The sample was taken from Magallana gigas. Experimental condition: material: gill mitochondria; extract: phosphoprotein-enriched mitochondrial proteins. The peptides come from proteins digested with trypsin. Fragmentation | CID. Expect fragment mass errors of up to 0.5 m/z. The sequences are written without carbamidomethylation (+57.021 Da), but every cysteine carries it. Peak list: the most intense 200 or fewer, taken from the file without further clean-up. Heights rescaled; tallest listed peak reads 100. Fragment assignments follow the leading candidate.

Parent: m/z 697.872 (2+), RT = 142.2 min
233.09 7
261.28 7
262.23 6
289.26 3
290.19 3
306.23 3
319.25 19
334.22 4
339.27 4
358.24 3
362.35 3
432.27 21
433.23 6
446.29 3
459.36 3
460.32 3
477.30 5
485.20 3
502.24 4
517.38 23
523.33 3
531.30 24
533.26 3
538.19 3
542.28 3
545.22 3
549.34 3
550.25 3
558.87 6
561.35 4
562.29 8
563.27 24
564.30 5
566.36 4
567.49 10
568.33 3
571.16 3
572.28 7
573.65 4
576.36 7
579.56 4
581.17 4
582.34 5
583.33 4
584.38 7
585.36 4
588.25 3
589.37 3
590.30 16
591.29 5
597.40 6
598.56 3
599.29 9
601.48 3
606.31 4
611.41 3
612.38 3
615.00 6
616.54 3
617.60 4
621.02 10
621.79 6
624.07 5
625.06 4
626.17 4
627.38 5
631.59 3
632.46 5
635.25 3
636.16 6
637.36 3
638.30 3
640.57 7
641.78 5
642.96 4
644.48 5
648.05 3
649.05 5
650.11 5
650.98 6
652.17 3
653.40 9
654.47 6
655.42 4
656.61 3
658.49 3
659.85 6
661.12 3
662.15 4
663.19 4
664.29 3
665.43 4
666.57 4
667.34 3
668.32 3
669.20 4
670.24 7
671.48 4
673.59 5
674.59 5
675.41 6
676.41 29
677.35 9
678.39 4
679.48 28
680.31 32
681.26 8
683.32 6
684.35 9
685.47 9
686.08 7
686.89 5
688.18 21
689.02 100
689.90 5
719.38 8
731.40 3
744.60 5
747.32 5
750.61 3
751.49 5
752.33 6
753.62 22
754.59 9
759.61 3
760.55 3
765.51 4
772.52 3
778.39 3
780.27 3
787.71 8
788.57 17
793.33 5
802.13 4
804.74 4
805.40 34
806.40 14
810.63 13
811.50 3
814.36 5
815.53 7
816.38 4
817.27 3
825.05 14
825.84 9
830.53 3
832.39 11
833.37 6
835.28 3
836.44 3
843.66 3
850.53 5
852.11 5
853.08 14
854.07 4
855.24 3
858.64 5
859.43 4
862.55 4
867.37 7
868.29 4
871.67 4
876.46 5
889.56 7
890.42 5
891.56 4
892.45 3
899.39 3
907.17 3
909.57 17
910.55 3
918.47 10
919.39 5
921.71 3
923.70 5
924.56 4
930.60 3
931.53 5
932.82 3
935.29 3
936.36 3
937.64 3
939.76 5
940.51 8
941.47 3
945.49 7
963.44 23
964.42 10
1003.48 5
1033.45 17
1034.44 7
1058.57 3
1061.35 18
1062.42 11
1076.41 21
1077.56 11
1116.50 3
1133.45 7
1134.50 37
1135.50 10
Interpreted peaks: 233.09 a(2)+ | 319.25 y(3)+ | 334.22 a(3)+ | 432.27 y(4)+ | 433.23 y(4)+ 13C | 477.30 b(4)+ | 517.38 y(9)++ | 562.29 a(5)+ | 563.27 y(5)+ | 564.30 y(5)+ 13C | 572.28 b(5)-H2O+ | 590.30 b(5)+ | 591.29 b(5)+ 13C | 676.41 y(6)+ | 677.35 y(6)+ 13C | 689.02 prec-H2O++ | 719.38 b(6)+ | 805.40 y(7)+ | 806.40 y(7)+ 13C | 814.36 b(7)-H2O+ | 832.39 b(7)+ | 833.37 b(7)+ 13C | 918.47 y(8)+ | 919.39 y(8)+ 13C | 945.49 b(8)-H2O+ | 963.44 b(8)+ | 964.42 b(8)+ 13C | 1033.45 y(9)+ | 1034.44 y(9)+ 13C | 1058.57 b(9)-H2O+ | 1076.41 b(9)+ | 1077.56 b(9)+ 13C | 1134.50 y(10)+ | 1135.50 y(10)+ 13C
What it could be:
* FLTDIELMLGSR, near certain
Modified residues: none
Formula: C62H103N15O19S
Bonds covered: 8 of 11